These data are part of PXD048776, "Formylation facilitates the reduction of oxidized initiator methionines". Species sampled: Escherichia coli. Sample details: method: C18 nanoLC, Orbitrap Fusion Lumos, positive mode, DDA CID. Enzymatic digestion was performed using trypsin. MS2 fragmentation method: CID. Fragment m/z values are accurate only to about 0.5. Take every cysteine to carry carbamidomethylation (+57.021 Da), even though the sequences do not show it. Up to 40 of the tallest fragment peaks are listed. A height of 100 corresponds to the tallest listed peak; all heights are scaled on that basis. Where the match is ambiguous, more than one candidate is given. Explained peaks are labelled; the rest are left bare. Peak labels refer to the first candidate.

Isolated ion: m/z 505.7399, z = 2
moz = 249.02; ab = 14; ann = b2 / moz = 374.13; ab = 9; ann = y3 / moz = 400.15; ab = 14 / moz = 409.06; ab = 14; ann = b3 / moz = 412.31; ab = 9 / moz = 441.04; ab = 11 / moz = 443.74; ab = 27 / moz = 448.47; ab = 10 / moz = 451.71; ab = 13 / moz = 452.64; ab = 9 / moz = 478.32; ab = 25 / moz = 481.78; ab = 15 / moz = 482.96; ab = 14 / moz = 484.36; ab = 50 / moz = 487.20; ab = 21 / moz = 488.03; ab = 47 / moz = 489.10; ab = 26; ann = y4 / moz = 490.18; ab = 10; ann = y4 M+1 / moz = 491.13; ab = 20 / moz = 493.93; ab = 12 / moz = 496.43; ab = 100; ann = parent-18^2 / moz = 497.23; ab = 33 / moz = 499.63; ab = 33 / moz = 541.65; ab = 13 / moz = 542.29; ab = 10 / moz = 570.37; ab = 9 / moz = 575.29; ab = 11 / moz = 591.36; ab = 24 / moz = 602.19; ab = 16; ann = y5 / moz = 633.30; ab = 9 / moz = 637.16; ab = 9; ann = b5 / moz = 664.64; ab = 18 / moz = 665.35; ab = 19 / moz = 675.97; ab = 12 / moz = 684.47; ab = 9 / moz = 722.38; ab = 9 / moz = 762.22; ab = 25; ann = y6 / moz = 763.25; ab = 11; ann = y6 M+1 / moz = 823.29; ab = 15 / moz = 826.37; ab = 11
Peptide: [Gln->pyro-Glu]-QHCLDNLK (high, 98%)
Formula: C42H67N13O14S
Monoisotopic mass: 1009.4651 Da
Precursor mass error: +0.1 ppm
Backbone bonds with an ion: 4 of 7
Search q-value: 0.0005
Protein match: Exodeoxyribonuclease I (sbcB, P04995)
Residues: 328-335
Taxon: Escherichia coli
Neutral mass: 1009.465 Da
Order not fixed by the main ion series: Q1-H2, N6-K8